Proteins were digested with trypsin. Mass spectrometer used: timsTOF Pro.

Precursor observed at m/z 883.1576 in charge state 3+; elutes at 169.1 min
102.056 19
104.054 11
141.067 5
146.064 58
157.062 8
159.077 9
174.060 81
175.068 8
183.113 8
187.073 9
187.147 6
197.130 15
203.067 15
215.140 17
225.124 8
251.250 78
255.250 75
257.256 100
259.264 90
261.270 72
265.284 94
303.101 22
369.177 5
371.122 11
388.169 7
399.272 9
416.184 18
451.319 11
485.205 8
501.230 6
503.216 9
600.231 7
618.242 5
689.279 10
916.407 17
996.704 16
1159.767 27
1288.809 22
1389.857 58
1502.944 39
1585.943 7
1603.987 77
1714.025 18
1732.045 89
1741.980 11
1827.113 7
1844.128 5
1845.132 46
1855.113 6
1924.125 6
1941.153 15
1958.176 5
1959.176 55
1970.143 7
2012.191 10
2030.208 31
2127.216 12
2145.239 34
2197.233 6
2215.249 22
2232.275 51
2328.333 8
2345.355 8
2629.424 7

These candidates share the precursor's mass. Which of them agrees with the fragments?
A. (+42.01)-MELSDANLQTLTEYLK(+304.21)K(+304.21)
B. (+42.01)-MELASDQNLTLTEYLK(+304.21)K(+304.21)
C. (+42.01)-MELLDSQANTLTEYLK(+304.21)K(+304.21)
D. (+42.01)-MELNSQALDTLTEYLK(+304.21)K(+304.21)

(+42.01)-MELSDANLQTLTEYLK(+304.21)K(+304.21), option A. b and y ion matches: 21 for A, 14 for B, 12 for C and 12 for D.

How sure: 0.99
Annotated peaks:
y9 1732.05
b1 174.06
y8 1603.99
a1 146.06
y6 1389.86
y11 1959.18
y14 2232.28
y10 1845.13
y7 1502.94
y13 2145.24
y12 2030.21
y4 1159.77
y5 1288.81
y14-NH3 2215.25
b2 303.10
Imm-E 102.06
b3 416.18
y9-H2O 1714.03
b8 916.41
internal TL 215.14
y3 996.70
internal SD 203.07
y11-H2O 1941.15
internal TL-H2O 197.13
y13-H2O 2127.22
y1 451.32
Imm-M 104.05
b6 689.28
y12-H2O 2012.19
internal DA-CO 159.08
internal DA 187.07
b4 503.22
y15-NH3 2328.33
b4-H2O 485.21
y15 2345.36
b5-H2O 600.23
y10-H2O 1827.11
b5 618.24